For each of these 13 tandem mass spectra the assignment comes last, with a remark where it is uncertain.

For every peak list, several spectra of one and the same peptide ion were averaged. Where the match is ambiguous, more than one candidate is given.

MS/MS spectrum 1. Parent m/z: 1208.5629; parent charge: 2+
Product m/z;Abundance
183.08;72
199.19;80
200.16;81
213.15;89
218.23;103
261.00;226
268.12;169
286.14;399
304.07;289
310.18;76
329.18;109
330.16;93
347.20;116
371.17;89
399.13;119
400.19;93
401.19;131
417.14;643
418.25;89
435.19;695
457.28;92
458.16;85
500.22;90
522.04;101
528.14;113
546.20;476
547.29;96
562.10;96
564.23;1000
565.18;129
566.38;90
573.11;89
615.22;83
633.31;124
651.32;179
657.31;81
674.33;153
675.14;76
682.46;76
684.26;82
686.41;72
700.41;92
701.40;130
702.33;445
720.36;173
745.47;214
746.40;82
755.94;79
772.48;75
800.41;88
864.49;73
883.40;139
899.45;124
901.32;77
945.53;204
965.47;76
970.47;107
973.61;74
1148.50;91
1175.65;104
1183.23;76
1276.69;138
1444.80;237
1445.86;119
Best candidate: SSSMESSYLPATTESLAQAQEAK (highly likely, 90%)
Cleavages seen: 9 of 22 | Order taken from the database: S1-L9, P10-A11, T13-E14, S15-L16, A19-Q20, A22-K23
Annotation:
200.16 y2-H2O
218.23 y2
329.18 y3-H2O
347.20 y3
457.28 y4-H2O
546.20 y5
547.29 y5 M+1
657.31 y6-NH3
674.33 y6
675.14 y6 M+1
745.47 y7
746.40 y7 M+1
945.53 y9
1175.65 y11
1276.69 y12
1444.80 y14
1445.86 y14 M+1

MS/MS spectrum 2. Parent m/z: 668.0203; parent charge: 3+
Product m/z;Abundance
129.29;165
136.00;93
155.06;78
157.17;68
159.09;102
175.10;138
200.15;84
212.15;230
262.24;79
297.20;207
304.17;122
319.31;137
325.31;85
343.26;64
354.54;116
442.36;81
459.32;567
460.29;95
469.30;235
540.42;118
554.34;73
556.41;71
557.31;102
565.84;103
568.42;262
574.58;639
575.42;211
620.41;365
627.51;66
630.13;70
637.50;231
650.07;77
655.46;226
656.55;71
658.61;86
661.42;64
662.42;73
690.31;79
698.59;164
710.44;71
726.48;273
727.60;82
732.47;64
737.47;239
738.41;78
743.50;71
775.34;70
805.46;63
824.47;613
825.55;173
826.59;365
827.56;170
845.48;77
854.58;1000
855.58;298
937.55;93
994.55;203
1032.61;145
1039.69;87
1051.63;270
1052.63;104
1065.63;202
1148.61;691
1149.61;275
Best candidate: RLAQVSAQPGGLSYN(+0.98)NIGR (highly likely, 90%); RLAQVSAQPGGLSYNN(+0.98)IGR (less likely, 10%)
Localization is not certain.
Cleavages seen: 12 of 18 | Order taken from the database: R1-Q4, Y14-N15, N16-G18
Annotation for the leading candidate:
157.17 y1-H2O
175.10 y1
442.36 y4-NH3
459.32 y4
460.29 y4 M+1
469.30 b4
540.42 a5
556.41 y5-H2O
557.31 y5-NH3
565.84 y11-H2O++
568.42 b5
574.58 y11++ or y5
627.51 a6
637.50 b6-H2O
655.46 b6
656.55 b6 M+1
662.42 parent-H2O+++
726.48 b7
727.60 b7 M+1
737.47 y6
738.41 y6 M+1
824.47 y7
825.55 y7 M+1
826.59 a8
854.58 b8
855.58 b8 M+1
937.55 y8
994.55 y9
1051.63 y10
1052.63 y10 M+1
1065.63 b11
1148.61 y11
1149.61 y11 M+1

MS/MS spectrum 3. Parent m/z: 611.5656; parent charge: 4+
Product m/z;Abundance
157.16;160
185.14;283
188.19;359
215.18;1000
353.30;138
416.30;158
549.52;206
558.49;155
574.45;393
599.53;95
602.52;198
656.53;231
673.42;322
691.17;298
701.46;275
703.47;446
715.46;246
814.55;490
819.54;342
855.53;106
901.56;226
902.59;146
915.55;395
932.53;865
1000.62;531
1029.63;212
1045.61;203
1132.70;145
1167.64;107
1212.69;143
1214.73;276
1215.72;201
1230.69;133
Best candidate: TIVTEPHHIWPSLNDEQWLK (highly likely, 90%)
Cleavages seen: 8 of 19 | Order taken from the database: T1-I2, V3-H8, I9-W10, N14-D15, Q17-K20
Annotation:
215.18 b2
574.45 y4
656.53 b11++
691.17 b12-H2O++
703.47 y5
915.55 b8
932.53 y7
1000.62 a9
1045.61 y8
1132.70 y9
1212.69 y10-NH3
1214.73 b10
1215.72 b10 M+1

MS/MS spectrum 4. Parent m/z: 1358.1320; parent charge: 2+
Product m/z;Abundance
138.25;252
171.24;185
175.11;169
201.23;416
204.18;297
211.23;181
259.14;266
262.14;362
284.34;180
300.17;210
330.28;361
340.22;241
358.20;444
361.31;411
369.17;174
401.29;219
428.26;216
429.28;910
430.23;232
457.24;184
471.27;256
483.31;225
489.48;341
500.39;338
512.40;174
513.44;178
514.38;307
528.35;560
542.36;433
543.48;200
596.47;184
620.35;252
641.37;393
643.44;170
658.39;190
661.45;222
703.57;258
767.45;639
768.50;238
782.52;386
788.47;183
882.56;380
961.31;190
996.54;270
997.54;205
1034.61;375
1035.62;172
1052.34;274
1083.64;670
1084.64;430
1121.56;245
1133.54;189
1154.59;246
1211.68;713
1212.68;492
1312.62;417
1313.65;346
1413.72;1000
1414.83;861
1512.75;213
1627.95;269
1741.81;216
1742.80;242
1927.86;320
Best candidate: VAEEVIFGQDN(+0.98)VTTGASNDFMQVSR (more likely than not, 80%); VAEEVIFGQ(+0.98)DNVTTGASNDFMQVSR (less likely, 15%)
Localization is not certain.
Annotation for the leading candidate:
171.24 b2
175.11 y1
262.14 y2
300.17 b3
361.31 y3
401.29 a4
429.28 b4
430.23 b4 M+1
471.27 y4-H2O
489.48 y4
500.39 a5
528.35 b5
620.35 y5
641.37 b6
767.45 y6
768.50 y6 M+1
788.47 b7
882.56 y7
996.54 y8
997.54 y8 M+1
1083.64 y9
1084.64 y9 M+1
1154.59 y10
1211.68 y11
1212.68 y11 M+1
1312.62 y12
1313.65 y12 M+1
1413.72 y13
1414.83 y13 M+1
1512.75 y14
1627.95 y15
1927.86 y18

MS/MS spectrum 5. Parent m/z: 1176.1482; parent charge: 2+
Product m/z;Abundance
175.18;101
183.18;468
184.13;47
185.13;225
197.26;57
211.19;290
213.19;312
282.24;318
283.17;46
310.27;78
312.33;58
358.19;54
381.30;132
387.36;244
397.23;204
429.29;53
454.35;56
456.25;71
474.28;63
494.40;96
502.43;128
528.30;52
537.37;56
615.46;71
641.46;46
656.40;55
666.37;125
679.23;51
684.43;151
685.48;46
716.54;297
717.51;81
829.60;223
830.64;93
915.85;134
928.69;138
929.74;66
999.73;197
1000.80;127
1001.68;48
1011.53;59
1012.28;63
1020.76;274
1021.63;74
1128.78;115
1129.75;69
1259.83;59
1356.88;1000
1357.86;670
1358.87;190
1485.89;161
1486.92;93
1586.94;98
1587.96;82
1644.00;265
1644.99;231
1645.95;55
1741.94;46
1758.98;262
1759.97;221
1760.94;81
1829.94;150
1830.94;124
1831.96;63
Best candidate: VLVPIAN(+0.98)GTEPMEAVITIDVLR (almost certain, 99%)
Cleavages seen: 18 of 21 | Order taken from the database: V1-L2, P4-I5, V20-L21
Annotation:
175.18 y1
185.13 a2
213.19 b2
312.33 b3
381.30 a4
387.36 y3
494.40 a5
502.43 y4
615.46 y5
679.23 y12++
716.54 y6
717.51 y6 M+1
829.60 y7
830.64 y7 M+1
915.85 y17++
928.69 y8
929.74 y8 M+1
999.73 y9
1000.80 y9 M+1
1011.53 y19-H2O++
1020.76 y19++
1128.78 y10
1129.75 y10 M+1
1259.83 y11
1356.88 y12
1357.86 y12 M+1
1485.89 y13
1486.92 y13 M+1
1586.94 y14
1587.96 y14 M+1
1644.00 y15
1644.99 y15 M+1
1741.94 y16-NH3
1758.98 y16
1759.97 y16 M+1
1829.94 y17
1830.94 y17 M+1

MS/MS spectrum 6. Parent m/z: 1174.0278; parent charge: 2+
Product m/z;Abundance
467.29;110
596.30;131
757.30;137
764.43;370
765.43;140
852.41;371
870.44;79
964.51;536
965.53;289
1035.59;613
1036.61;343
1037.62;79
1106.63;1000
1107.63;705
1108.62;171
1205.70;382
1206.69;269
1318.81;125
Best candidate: SSSAIGES(+79.97)DDLVAALSGMNLSSR (less likely, 25%); S(+79.97)SSAIGESDDLVAALSGMNLSSR (less likely, 25%); SSS(+79.97)AIGESDDLVAALSGMNLSSR (less likely, 20%); SS(+79.97)SAIGESDDLVAALSGMNLSSR (less likely, 20%)
Localization is not certain.
Annotation for the leading candidate:
764.43 y7
765.43 y7 M+1
964.51 y9
965.53 y9 M+1
1035.59 y10
1036.61 y10 M+1
1106.63 y11
1107.63 y11 M+1
1205.70 y12
1206.69 y12 M+1
1318.81 y13

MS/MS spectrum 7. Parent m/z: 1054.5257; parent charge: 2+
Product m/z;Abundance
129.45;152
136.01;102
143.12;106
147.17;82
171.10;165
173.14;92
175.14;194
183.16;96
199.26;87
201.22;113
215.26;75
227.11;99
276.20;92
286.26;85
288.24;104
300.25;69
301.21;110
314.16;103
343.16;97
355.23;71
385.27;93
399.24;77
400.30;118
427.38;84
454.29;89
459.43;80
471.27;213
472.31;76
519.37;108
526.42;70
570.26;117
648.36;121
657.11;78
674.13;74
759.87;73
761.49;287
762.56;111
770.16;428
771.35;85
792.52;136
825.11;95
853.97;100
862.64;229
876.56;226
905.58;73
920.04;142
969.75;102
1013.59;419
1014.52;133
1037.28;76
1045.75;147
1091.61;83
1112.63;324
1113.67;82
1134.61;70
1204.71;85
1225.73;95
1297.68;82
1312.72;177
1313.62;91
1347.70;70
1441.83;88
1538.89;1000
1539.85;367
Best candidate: VAVDGQPESIVHDIENMVR (almost certain, 99%)
Cleavages seen: 14 of 18 | Order taken from the database: V1-A2, G5-Q6, N16-V18
Annotation:
143.12 a2
171.10 b2
175.14 y1
385.27 b4
519.37 y4
570.26 b6
648.36 y5
657.11 y11++
761.49 y6
762.56 y6 M+1
770.16 y13++
825.11 y14-H2O++
862.64 y15++
876.56 y7
920.04 y16++
969.75 y17++
1013.59 y8
1014.52 y8 M+1
1045.75 parent-H2O++
1112.63 y9
1113.67 y9 M+1
1204.71 a12
1225.73 y10
1312.72 y11
1313.62 y11 M+1
1347.70 b13
1441.83 y12
1538.89 y13
1539.85 y13 M+1

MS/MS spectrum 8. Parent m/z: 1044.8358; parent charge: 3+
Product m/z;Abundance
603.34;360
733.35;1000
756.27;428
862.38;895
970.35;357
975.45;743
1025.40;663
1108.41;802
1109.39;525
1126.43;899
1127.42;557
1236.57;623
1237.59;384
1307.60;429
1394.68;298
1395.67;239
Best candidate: VGPPEDDSDITPVVTESSANFIEGLVMDAK (highly likely, 90%)
Cleavages seen: 8 of 29 | Protein's organism: Zea mays | Order taken from the database: V1-I10, P12-S17, N20-F21, G24-K30
Annotation:
733.35 y7
862.38 y8
975.45 y9
1025.40 b10
1108.41 b11-H2O
1109.39 b11-H2O M+1
1126.43 b11
1127.42 b11 M+1
1236.57 y11
1237.59 y11 M+1
1307.60 y12
1394.68 y13
1395.67 y13 M+1

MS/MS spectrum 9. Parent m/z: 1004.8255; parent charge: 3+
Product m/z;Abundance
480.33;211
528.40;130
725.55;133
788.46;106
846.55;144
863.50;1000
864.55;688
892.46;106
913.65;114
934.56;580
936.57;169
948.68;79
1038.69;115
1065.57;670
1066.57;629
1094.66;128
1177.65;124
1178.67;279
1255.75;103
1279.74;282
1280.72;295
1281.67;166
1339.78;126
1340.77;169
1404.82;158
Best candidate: VDTQINAQLTDSYNGLTIMAPTNAAFDK (highly likely, 90%)
Cleavages seen: 6 of 27 | Order taken from the database: V1-L16, P21-A24, A25-K28
Annotation:
480.33 y4
846.55 y8-NH3
863.50 y8
864.55 y8 M+1
934.56 y9
1065.57 y10
1178.67 y11
1279.74 y12

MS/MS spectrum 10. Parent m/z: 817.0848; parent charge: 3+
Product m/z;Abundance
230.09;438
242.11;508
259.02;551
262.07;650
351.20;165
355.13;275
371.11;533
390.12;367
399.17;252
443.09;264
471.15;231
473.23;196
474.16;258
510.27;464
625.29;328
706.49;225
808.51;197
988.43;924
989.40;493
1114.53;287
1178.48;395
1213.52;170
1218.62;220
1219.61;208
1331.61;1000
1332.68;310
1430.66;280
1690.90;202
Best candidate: SLGLQFNPYVTQIEPHDYISK (about even, 60%); something unlisted (about even, 40%)
Annotation:
230.09 a3
371.11 b4
471.15 a5 or y12-H2O+++
510.27 y4
625.29 y5
706.49 y12-H2O++
988.43 y8
989.40 y8 M+1

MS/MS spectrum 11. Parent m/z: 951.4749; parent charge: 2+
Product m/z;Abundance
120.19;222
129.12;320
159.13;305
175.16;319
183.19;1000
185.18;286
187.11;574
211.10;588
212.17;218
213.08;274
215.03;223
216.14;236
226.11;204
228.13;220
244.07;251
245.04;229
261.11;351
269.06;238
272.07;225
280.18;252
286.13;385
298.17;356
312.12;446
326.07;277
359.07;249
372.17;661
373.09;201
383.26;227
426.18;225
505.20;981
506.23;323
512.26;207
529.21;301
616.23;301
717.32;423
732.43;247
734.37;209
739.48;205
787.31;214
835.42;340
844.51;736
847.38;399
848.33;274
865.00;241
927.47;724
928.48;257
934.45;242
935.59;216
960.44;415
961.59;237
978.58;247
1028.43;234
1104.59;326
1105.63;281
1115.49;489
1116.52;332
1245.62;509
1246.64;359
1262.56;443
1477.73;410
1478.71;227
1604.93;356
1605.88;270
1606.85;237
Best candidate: VDPISQFSTPITSHMNK (almost certain, 99%)
Cleavages seen: 12 of 16 | Order taken from the database: V1-D2, P10-I11, H14-M15, N16-K17
Annotation:
120.19 imm F
129.12 y1-H2O
187.11 a2
215.03 b2
244.07 y2-NH3
261.11 y2
312.12 b3
512.26 b5
529.21 y4
616.23 y5
717.32 y6
739.48 y13++
787.31 b7
844.51 y15++
927.47 y8
928.48 y8 M+1
1028.43 y9
1115.49 y10
1116.52 y10 M+1
1262.56 y11
1477.73 y13
1478.71 y13 M+1

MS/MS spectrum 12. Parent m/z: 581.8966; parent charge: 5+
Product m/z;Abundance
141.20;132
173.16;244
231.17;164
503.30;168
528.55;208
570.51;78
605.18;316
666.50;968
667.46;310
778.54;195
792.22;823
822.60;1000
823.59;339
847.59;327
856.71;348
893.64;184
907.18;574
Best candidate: VLRPAEVGVTATEGGAHATEEAEKPEEK (about even, 60%); something unlisted (about even, 40%)
Annotation:
528.55 y15+++
605.18 y17+++
666.50 b6
667.46 b6 M+1
792.22 y15++
822.60 b8
847.59 y16-H2O++
856.71 y16++
893.64 a9
907.18 y17++

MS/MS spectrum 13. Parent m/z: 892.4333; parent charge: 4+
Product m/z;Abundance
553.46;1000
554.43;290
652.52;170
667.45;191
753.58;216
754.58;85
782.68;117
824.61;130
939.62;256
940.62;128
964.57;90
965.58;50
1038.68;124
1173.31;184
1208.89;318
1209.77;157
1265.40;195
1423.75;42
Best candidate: RHNSATPAEQEAMASAC(+57.02)GFGGVDALVDATVPPAIR (highly likely, 90%)
Cleavages seen: 11 of 34 | Order taken from the database: R1-T6, P7-E9, Q10-M13, A14-D23, P31-R35
Annotation:
553.46 y5
554.43 y5 M+1
652.52 y6
667.45 b6
753.58 y7
754.58 y7 M+1
782.68 b23+++ or b15-H2O++
824.61 y8
939.62 y9
940.62 y9 M+1
964.57 b9
965.58 b9 M+1
1038.68 y10
1173.31 b23++
1208.89 b24++
1265.40 b25++
1423.75 b13

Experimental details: Biological source: Zea mays. For these spectra the fragmentation method was HCD. Fragment m/z values are accurate only to about 0.5.